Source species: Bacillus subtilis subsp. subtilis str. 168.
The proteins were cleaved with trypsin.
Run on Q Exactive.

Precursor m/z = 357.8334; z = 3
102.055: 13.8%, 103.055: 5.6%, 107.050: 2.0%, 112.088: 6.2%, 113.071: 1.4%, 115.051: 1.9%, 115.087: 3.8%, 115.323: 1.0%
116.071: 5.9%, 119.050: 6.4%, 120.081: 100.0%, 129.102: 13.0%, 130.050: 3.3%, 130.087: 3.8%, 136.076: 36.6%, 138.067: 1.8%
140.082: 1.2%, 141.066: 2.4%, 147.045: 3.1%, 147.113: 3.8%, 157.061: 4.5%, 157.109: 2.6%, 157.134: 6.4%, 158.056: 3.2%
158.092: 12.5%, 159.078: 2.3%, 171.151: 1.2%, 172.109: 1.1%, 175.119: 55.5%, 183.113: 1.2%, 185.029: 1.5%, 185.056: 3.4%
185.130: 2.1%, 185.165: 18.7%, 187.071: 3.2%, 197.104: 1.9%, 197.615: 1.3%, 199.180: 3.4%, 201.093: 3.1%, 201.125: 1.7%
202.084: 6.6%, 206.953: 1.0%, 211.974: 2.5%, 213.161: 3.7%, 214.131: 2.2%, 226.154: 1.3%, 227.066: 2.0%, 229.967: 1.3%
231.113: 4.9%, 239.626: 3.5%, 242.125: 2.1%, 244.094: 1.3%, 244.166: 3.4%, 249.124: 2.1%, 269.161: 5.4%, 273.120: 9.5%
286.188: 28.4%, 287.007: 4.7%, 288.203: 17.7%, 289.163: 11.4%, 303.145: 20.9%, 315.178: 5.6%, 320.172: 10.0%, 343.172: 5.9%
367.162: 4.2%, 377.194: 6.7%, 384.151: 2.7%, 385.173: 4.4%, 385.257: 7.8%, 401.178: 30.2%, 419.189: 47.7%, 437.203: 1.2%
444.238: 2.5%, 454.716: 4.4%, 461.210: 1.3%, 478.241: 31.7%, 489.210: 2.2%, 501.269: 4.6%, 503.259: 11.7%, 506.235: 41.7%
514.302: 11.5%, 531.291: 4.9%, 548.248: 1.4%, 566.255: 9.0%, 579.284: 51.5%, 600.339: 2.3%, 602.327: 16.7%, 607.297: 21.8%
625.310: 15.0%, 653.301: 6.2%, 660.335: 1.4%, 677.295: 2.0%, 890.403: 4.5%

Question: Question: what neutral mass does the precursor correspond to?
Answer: The calculation (m/z − 1.00728) × 3 returns 1070.478 Da.

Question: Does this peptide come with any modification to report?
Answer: No, nothing to report.

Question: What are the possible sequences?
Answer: YRGEFEDR
Probability: 99%

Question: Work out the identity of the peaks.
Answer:
y(1) 175.119
y(3) 419.189
y(4) 566.255
y(7)++ 454.716
b(2) 320.172
b(3) 377.194
b(4) 506.235
b(5) 653.301
y(1)-H2O 157.109
y(1)-NH3 158.092
y(2)-NH3 273.120
y(3)-H2O 401.178
y(3)-H2O++ 201.093
y(4)-H2O 548.248
y(5)-H2O 677.295
y(7)-H2O 890.403
b(2)-NH3 303.145
b(4)-NH3 489.210
a(4) 478.241
a(5) 625.310
int GE-CO 159.078
int GE 187.071
int RG 214.131
int RGE 343.172
immonium E 102.055
immonium R-NH3 112.088
immonium F 120.081
immonium Y 136.076

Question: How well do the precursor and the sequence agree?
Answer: The m/z should be 357.8333 in theory, so the error is +0.2 ppm.

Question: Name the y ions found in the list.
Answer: y1, y3, y4 and y7.

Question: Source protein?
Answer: Negative regulator of genetic competence ClpC/MecB (clpC, P37571), residues 253 to 260.